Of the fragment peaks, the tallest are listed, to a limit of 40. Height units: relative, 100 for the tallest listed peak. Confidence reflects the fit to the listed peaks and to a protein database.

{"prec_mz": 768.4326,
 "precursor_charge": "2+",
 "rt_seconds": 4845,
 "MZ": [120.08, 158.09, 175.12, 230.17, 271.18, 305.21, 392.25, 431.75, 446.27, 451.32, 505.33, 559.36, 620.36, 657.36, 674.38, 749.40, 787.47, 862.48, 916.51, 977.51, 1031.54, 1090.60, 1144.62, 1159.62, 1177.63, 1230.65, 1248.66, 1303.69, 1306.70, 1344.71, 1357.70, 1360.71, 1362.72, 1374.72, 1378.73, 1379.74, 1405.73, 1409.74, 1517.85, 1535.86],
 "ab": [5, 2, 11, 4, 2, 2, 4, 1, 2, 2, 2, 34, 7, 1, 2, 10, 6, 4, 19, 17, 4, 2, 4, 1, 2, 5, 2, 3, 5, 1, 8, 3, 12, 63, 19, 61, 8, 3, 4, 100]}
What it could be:
1. [TMTpro]-SLDEIDLSALR, 0.99
Molecular formula: C60[13C]7H115N15[15N]2O23
Calculated mass: 1534.8527 Da
Bond coverage: 10 of 10
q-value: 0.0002
Protein: non-specific serine/threonine protein kinase (Tnik, A0A0G2K490)
Protein's organism: Rattus norvegicus
Assigned peaks:
175.12	y_1
446.27	y_4
559.36	y_5
674.38	y_6
787.47	y_7
916.51	y_8
1031.54	y_9
1144.62	y_10
392.25	b_1
505.33	b_2
620.36	b_3
749.40	b_4
862.48	b_5
977.51	b_6
1090.60	b_7
1177.63	b_8
1248.66	b_9
158.09	y_1-NH3
271.18	y_2-NH3
657.36	y_6-NH3
1159.62	b_8-H2O
1230.65	b_9-H2O
1535.86	precursor
305.21	cleaved tag

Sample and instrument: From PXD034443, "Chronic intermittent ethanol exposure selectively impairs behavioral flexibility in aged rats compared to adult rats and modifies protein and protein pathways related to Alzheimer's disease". Sample species: Rattus norvegicus. Conditions of this sample: material: hippocampus; time: young adult (8 weeks old at start); tmt mix: ethanol gavage and water gavage rats; fraction: 21. Enzymatic digestion was performed using trypsin. Source instrument: Q Exactive HF.